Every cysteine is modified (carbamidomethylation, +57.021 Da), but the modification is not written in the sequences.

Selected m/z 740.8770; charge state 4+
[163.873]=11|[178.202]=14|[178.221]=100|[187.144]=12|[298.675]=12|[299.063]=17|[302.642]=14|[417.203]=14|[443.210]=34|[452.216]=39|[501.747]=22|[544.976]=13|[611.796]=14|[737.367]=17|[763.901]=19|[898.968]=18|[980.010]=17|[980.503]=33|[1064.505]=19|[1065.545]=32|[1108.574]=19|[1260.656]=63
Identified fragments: y11 (1260.656) | y17(2+) (980.010) | y20(2+) +SAV (1108.574) | b8(2+) (452.216) | b9(2+) +V (501.747) | b11(2+) +YG (611.796) | y5-H2O(2+) (302.642) | b8-H2O(2+) (443.210)
Proposed peptide: HYHGHLSAVYGLDLHPTIDVLVTCSR (0.60)

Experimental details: The sample derives from Homo sapiens. Sample details: strain: HEK293T; material: cells; genotype: mysterin RING finger and RZ finger mutant (H4014N/H4509A) overexpression; extract: K-ε-GG ubiquitin remnant peptide enrichment. Proteins were proteolysed with trypsin. The instrument was Orbitrap Fusion Lumos, and the fragmentation method was HCD.